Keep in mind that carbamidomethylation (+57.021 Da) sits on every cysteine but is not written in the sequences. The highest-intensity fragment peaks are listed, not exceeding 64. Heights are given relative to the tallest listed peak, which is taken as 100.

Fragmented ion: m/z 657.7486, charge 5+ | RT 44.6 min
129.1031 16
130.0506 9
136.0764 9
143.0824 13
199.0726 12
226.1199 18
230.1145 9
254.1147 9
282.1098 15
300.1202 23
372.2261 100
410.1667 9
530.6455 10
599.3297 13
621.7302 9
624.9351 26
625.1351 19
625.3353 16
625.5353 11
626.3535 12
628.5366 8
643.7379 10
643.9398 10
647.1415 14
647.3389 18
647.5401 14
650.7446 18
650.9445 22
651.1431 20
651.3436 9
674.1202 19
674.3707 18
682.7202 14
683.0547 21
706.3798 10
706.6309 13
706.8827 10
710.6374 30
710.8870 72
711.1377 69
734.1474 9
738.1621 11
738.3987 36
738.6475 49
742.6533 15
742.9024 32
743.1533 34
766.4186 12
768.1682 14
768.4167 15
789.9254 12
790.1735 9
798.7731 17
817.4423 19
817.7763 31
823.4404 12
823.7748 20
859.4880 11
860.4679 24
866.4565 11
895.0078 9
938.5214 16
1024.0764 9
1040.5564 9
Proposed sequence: [Acetyl]-SSTQFNKGPSYGLSAEVKNRLLSKYDPQK, 90%
PTMs: acetylation on the N-terminus | Calculated monoisotopic mass: 3283.6837 Da | Share of listed intensity explained: 24% | Bonds covered: 7 of 28 | Protein's organism: Homo sapiens | Neutral mass: 3283.707 Da | Residues whose order the peaks leave open: S2-K7, G8-Y11, G12-L13, E16-D26, P27-K29
Fragment annotation:
129.1031 16 y1-H2O
130.0506 9 b1
136.0764 9 imm. Y
143.0824 13 ?
199.0726 12 b2-H2O
226.1199 18 ?
230.1145 9 ?
254.1147 9 ?
282.1098 15 ?
300.1202 23 b3-H2O
372.2261 100 y3
410.1667 9 ?
530.6455 10 ?
599.3297 13 ?
621.7302 9 ?
624.9351 26 ?
625.1351 19 ?
625.3353 16 ?
625.5353 11 ?
626.3535 12 ?
628.5366 8 ?
643.7379 10 ?
643.9398 10 ?
647.1415 14 ?
647.3389 18 ?
647.5401 14 ?
650.7446 18 ?
650.9445 22 ?
651.1431 20 ?
651.3436 9 ?
674.1202 19 ?
674.3707 18 ?
682.7202 14 y18 3+
683.0547 21 y18 3+ iso1
706.3798 10 ?
706.6309 13 ?
706.8827 10 ?
710.6374 30 ?
710.8870 72 ?
711.1377 69 ?
734.1474 9 ?
738.1621 11 ?
738.3987 36 ?
738.6475 49 ?
742.6533 15 ?
742.9024 32 ?
743.1533 34 ?
766.4186 12 ?
768.1682 14 ?
768.4167 15 ?
789.9254 12 ?
790.1735 9 ?
798.7731 17 ?
817.4423 19 y22 3+
817.7763 31 y22 3+ iso1
823.4404 12 ?
823.7748 20 ?
859.4880 11 y14 2+
860.4679 24 ?
866.4565 11 ?
895.0078 9 y15 2+
938.5214 16 y16 2+
1024.0764 9 ?
1040.5564 9 ?

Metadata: Source organism: Homo sapiens. The proteins were cleaved with trypsin. MS/MS fragmentation: HCD.